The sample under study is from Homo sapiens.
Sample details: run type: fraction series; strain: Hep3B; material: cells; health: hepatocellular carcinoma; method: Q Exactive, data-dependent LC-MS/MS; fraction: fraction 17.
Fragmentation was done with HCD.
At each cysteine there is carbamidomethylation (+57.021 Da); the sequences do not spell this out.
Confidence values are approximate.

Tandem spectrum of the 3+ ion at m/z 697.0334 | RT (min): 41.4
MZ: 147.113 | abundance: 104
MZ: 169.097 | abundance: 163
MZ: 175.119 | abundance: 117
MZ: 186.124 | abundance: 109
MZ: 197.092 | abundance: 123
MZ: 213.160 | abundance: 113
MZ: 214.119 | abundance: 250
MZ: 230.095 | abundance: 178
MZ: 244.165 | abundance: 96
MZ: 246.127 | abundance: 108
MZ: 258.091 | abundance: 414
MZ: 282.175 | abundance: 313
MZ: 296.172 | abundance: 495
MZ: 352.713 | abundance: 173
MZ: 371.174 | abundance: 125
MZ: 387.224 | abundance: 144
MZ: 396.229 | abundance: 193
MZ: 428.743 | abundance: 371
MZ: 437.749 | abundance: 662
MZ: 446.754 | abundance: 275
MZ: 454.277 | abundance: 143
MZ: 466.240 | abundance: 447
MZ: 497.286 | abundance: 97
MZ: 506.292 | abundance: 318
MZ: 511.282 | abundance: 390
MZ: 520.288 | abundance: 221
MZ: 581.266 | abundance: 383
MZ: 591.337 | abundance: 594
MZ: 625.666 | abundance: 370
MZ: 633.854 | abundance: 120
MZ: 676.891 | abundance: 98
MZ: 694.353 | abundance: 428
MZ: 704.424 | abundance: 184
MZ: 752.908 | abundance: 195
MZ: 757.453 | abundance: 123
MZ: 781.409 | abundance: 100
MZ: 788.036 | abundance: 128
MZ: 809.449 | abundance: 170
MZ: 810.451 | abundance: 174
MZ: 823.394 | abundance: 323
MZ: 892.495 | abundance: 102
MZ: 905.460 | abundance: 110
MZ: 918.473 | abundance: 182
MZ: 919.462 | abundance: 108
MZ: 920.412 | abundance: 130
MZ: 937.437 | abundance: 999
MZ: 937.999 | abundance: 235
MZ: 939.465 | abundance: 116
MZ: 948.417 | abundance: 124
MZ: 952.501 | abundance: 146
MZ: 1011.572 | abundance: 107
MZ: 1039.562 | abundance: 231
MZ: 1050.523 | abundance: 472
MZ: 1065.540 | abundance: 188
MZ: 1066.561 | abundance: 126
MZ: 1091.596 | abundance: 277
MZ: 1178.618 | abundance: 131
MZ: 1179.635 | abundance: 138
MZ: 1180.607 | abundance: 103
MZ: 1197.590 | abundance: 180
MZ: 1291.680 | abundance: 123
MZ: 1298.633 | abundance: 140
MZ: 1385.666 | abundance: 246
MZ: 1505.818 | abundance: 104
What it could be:
1. SRPLHISTFINELDSGFR (secure)
Modified residues: none
Molecular formula: C93H145N27O28
Intensity explained: 55%
From protein: Translin (TSN, Q15631)
Protein's organism: Homo sapiens
Precursor neutral mass: 2088.078 Da
Peaks accounted for: 175.119 [y1] | 296.172 [b5 2+] | 352.713 [b6 2+] | 387.224 [b7-H2O 2+] | 396.229 [b7 2+] | 437.749 [b8-H2O 2+] | 446.754 [b8 2+] | 454.277 [b4] | 466.240 [y4] | 511.282 [b9-H2O 2+] | 520.288 [b9 2+] | 581.266 [y5] | 591.337 [b5] | 633.854 [b11 2+] | 694.353 [y6] | 704.424 [b6] | 823.394 [y7] | 892.495 [b8] | 920.412 [y8-NH3] | 937.437 [y8] | 1011.572 [a9] | 1039.562 [b9] | 1050.523 [y9] | 1197.590 [y10] | 1298.633 [y11] | 1385.666 [y12]